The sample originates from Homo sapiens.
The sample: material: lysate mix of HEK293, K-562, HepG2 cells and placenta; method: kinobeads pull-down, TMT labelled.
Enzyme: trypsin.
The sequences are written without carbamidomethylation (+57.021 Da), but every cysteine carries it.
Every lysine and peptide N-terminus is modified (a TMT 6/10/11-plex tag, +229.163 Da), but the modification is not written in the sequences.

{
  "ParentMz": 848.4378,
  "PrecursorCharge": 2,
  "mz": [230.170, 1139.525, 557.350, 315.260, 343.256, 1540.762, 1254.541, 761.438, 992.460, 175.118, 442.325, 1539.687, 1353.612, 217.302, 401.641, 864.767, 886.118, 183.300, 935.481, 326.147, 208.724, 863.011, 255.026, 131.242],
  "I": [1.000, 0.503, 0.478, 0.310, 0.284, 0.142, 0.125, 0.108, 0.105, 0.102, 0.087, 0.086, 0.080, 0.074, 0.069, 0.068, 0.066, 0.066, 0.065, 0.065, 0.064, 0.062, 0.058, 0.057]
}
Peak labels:
- y1, 175.118
- y9, 992.460
- y10, 1139.525
- y11, 1254.541
- y12, 1353.612
- b1, 343.256
- b2, 442.325
- b3, 557.350
- b5, 761.438
- a1, 315.260
- cleaved tag, 230.170
Candidate: IVDFGSSCQLGQR (confidence 99%)
Chemical formula: C69[13C]4H119N20[15N]O23S; Share of listed intensity explained: 77%; Backbone bonds with an ion: 6 of 12; Precursor neutral mass: 1694.861 Da; Order not shown by the fragments: S6-Q12